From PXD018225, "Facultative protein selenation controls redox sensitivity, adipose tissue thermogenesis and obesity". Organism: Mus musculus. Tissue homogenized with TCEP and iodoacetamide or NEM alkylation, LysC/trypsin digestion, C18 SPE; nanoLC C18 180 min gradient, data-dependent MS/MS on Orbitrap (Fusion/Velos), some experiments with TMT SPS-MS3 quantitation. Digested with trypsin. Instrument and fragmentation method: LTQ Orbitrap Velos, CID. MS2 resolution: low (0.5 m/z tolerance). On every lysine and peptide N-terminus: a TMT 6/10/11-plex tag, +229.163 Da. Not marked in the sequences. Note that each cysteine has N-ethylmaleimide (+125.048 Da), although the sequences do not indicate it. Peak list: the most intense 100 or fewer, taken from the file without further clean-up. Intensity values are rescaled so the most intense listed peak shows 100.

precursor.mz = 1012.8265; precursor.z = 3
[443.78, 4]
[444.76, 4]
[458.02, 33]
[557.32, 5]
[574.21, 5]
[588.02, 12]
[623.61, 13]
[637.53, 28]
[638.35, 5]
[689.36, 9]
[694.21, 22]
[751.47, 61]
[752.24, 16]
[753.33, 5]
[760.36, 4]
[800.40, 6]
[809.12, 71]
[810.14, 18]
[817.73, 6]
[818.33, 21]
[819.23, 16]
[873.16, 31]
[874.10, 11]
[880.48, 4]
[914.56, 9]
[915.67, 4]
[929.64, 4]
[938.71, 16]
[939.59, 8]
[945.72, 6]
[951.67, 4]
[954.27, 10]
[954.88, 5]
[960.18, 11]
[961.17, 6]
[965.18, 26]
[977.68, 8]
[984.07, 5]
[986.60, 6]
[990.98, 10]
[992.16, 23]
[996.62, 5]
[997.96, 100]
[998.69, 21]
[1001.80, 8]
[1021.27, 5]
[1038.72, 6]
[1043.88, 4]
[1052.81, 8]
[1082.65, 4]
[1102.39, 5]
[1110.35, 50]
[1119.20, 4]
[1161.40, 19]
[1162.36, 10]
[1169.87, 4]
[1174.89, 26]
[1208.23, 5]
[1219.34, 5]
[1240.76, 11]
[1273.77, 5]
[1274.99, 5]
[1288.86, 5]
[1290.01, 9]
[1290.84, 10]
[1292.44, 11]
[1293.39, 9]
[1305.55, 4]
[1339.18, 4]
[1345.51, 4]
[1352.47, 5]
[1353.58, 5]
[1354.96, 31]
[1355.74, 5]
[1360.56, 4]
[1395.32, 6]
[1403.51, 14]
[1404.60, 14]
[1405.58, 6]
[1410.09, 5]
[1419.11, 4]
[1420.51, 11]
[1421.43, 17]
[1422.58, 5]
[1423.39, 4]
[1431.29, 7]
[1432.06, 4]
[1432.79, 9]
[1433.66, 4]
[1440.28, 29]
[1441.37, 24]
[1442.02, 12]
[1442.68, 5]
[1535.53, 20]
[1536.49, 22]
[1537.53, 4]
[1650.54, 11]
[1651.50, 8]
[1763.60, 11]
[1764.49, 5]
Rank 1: VEVKPYVLDDQMCDECQGTR (prob. 0.99)
Molecular formula: C124[13C]8H208N30[15N]2O43S3
Bonds covered: 13 of 19
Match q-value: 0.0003
Observed mass: 3035.458 Da
Stretches of unproven order: P5-Y6, C13-D14, C16-R20
Peaks accounted for:
458.02	b4^2+
557.32	b3
588.02	b6^2+
637.53	b7^2+
689.36	y5
694.21	b8^2+
751.47	b9^2+
809.12	b10^2+
818.33	y6
873.16	b11^2+
914.56	b4
915.67	b4 isotope
938.71	b12^2+
1110.35	b14^2+
1161.40	y8
1162.36	y8 isotope
1174.89	b15^2+ or b6
1240.76	y17^2+
1273.77	b7
1290.01	y18^2+
1292.44	y9
1293.39	y9 isotope
1354.96	y19^2+
1403.51	y10-17
1404.60	y10-17 isotope
1420.51	y10
1535.53	y11
1536.49	y11 isotope
1650.54	y12
1651.50	y12 isotope
1763.60	y13
1764.49	y13 isotope